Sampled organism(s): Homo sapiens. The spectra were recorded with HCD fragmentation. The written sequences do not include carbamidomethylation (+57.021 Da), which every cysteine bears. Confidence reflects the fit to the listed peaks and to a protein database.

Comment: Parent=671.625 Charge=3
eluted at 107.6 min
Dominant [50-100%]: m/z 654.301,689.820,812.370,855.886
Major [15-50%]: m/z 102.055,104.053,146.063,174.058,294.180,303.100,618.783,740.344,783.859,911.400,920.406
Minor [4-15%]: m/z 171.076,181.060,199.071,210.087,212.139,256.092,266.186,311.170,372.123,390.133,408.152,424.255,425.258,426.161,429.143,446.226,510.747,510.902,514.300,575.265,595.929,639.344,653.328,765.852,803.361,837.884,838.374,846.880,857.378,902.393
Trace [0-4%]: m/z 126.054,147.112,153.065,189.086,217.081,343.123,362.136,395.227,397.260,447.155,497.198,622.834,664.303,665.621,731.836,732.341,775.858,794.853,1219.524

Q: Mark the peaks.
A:
y5: 664.303
y7++: 446.226
y8++: 510.747
y9++: 575.265
y10++: 618.783
y11++: 654.301
y12++: 689.820
y13++: 740.344
y14++: 783.859
y15++: 812.370
y16++: 855.886
y17++: 920.406
b1: 174.058
b2: 303.100
b3: 390.133
b4: 447.155
y10-NH3: 1219.524
y13-NH3++: 731.836
y15-H2O++: 803.361
y16-H2O++: 846.880
y17-H2O++: 911.400
b3-H2O: 372.123
b4-H2O: 429.143
a1: 146.063
a3: 362.136
parent-H2O+++: 665.621
int. ST-H2O: 171.076
int. ST: 189.086
int. ES-H2O: 199.071
int. ES: 217.081
Imm-E: 102.055
Imm-M: 104.053
y13-NH3++ isotope: 732.341

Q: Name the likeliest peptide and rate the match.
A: [+42.0106]-MESGSTAASEEARSLREC
Probability correct: 0.99

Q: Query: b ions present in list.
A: b1, b2, b3 and b4.

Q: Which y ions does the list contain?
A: y5, y7, y8, y9, y10, y11, y12, y13, y14, y15, y16 and y17.

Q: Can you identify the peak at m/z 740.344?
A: m/z 740.344 is identified as y13++, representing the last 13 residues (TAASEEARSLREC), charge 2+.

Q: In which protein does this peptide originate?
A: cAMP-dependent protein kinase type I-alpha regulatory subunit (PRKAR1A, P10644), residues 1 to 18.